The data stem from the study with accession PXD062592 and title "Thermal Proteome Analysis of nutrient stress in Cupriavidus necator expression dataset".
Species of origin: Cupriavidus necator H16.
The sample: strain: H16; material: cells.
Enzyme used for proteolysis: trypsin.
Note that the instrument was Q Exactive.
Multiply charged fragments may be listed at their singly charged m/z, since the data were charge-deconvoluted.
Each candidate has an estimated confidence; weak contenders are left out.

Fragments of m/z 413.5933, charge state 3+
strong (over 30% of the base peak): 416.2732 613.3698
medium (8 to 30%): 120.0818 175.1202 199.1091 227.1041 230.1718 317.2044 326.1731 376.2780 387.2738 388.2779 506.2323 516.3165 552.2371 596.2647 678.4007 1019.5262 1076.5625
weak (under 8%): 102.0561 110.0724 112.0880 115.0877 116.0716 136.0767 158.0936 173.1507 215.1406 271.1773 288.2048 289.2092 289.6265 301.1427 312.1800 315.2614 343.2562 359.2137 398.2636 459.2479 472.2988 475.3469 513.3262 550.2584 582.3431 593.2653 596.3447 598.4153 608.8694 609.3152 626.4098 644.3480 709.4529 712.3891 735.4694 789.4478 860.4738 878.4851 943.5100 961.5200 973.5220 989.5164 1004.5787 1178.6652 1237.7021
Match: [TMT6plex]-SVPIPEVIR, 99%
Modifications: a TMT 6/10/11-plex tag on the N-terminus; Calculated mass: 1237.7597 Da; Precursor mass error: -1.3 ppm; Intensity explained: 59%; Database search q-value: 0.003; Measured neutral mass: 1237.758 Da; Peptide ends: one end was not made by the enzyme; Residues the ladder does not order: none
Identified fragments: imm(E) (102.0561); imm(R-NH3) (112.0880); y1-NH3+ (158.0936); y1+ (175.1202); PE-CO internal (199.1091); PE internal (227.1041); intact tag (230.1718); y2-NH3+ (271.1773); y2+ (288.2048); a1+ (289.2092); b1+ (317.2044); PEV internal (326.1731); y3+ (387.2738); a2+ (388.2779); b2-H2O+ (398.2636); b2+ (416.2732); b3+ (513.3262); y4+ (516.3165); y5-NH3+ (596.3447); a4+ (598.4153); y5+ (613.3698); b4+ (626.4098)